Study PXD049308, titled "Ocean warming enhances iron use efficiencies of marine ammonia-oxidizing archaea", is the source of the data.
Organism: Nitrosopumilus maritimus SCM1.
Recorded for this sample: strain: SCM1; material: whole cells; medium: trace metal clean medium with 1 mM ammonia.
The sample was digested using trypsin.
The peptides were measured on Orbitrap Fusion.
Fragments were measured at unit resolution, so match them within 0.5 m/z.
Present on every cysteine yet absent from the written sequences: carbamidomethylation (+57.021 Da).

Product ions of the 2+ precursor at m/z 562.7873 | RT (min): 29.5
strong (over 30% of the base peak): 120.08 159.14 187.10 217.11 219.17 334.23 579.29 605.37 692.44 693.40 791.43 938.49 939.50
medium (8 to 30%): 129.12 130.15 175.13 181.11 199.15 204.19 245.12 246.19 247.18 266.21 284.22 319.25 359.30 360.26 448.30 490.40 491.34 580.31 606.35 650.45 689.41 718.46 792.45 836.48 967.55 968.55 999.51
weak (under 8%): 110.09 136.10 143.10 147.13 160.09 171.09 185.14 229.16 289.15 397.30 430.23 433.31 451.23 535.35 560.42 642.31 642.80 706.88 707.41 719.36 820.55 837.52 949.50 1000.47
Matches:
#1 SVFVIMEDGK - confident
PTMs: none
Formula: C50H81N11O16S
Calculated monoisotopic mass: 1123.5583 Da
Precursor error: +1.5 ppm
Matched intensity: 56%
Bond coverage: 8 of 9
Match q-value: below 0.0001
Source protein: Alkyl hydroperoxide reductase/ Thiol specific antioxidant/ Mal allergen (Nmar_0275, A9A343)
Residues: 121-130
Protein's organism: Nitrosopumilus maritimus
Observed mass: 1123.560 Da
Order taken from the database: S1-V2
Annotation: y6 = 692.44, a2 = 159.14, y8 = 938.49, y5 = 579.29, imm(F) = 120.08, y8 M+1 = 939.50, y7 = 791.43, b2 = 187.10, b3 = 334.23, y6 M+1 = 693.40, y4 = 448.30, y5 M+1 = 580.31, y7 M+1 = 792.45, y3 = 319.25, y1-NH3 = 130.15, y2 = 204.19, y1-H2O = 129.12, y4-H2O = 430.23, b4 = 433.31, y1 = 147.13